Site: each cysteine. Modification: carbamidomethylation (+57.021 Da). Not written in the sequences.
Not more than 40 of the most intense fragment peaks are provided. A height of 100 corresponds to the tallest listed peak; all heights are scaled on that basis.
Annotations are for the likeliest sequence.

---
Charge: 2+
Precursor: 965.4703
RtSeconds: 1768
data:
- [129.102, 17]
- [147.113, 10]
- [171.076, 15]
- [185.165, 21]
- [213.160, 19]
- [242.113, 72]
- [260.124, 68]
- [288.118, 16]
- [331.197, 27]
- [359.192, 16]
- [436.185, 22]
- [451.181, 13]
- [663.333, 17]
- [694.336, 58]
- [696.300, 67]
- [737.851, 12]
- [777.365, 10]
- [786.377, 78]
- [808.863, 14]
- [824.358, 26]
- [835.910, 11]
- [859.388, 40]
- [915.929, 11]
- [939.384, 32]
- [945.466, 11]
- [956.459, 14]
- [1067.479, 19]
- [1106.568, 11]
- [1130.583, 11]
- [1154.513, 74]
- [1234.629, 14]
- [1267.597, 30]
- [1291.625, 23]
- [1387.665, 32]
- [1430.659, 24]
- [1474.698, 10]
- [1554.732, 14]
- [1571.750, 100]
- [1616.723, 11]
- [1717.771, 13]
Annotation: 147.113: y1, 436.185: y3, 696.300: y5, 824.358: y7, 939.384: y8, 1067.479: y9, 1154.513: y10, 1267.597: y11, 1430.659: y12, 1616.723: y14, 808.863: y14^2, 1717.771: y15, 859.388: y15^2, 915.929: y16^2, 213.160: b2, 663.333: b6, 1106.568: b10, 1234.629: b12, 129.102: y1-18, 185.165: a2, 956.459: p-18^2, 288.118: internal-TGE, 451.181: internal-TGEY
ID: VLTGEYISKDGAPYCEK (prob. 99%)
Formula: C85H132N20O29S
Calculated mass: 1928.9190 Da
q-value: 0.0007
Source protein: Actin-binding LIM protein 1 (ABLIM1, O14639)
Residues: 259-275
Precursor neutral mass: 1928.926 Da
Order not shown by the fragments: G4-E5, G11-A12, P13-Y14, C15-E16
Likely interfering peptide: TSAVPSPCGKYYTLNGSK, 2+, precursor 965.47. Ions: 260.124: b3, 359.192: b4, 945.466: y8, 1130.583: y10, 1387.665: y12, 1474.698: y13, 1571.750: y14

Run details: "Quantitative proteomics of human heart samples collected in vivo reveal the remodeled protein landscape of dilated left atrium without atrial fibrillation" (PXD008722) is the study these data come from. The sample was obtained from Homo sapiens. The sample: material: right atrium biopsy; clinical group: mitral valve regurgitation; fraction: 9. Proteins were subjected to digestion with trypsin. Precursors were fragmented using HCD; instrument: Q Exactive.